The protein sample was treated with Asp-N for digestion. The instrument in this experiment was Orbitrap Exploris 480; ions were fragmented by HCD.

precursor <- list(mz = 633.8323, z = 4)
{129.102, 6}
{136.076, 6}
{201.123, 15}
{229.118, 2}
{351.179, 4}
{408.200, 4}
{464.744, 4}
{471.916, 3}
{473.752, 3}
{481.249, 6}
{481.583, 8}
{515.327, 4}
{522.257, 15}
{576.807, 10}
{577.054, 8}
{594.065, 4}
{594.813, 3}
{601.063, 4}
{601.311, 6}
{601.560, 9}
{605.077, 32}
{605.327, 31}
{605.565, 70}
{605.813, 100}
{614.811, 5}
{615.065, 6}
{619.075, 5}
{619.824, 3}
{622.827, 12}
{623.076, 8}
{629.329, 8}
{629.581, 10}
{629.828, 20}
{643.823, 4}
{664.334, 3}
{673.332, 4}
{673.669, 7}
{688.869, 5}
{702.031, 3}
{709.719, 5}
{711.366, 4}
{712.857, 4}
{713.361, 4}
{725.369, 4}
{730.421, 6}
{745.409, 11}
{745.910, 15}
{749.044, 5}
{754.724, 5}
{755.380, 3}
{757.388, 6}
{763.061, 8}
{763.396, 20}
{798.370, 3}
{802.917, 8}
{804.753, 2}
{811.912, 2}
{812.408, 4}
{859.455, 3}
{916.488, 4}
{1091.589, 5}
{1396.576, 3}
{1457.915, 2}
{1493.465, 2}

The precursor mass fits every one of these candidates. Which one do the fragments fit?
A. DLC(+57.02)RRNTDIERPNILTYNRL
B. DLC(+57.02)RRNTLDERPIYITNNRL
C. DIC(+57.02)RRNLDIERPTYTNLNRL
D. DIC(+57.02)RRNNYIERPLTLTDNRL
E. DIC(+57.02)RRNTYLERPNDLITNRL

C
Number of matched b and y ions: 6 for A, 7 for B, 15 for C, 7 for D and 6 for E.

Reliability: confident
Ions assigned:
immonium Y 136.076
a2 201.123
b2 229.118
b5^2 351.179
b6^2 408.200
b7^2 464.744
b11^3 481.249
b11^3+i 481.583
y4 515.327
b8^2 522.257
y18^4 576.807
y18^4+i 577.054
y19^4 605.077
y19^4+i 605.327
precursor-H2O^4 629.329
precursor-NH3^4 629.581
precursor-NH3^4+i 629.828
b16^3 673.332
b16^3+i 673.669
y11^2 688.869
b11-NH3^2 712.857
b11-NH3^2+i 713.361
y6 730.421
y12^2 745.409
y12^2+i 745.910
b18^3 749.044
b6-NH3 798.370
y13^2 802.917
b13-NH3^2 811.912
b13-NH3^2+i 812.408
y15^2 916.488
y9 1091.589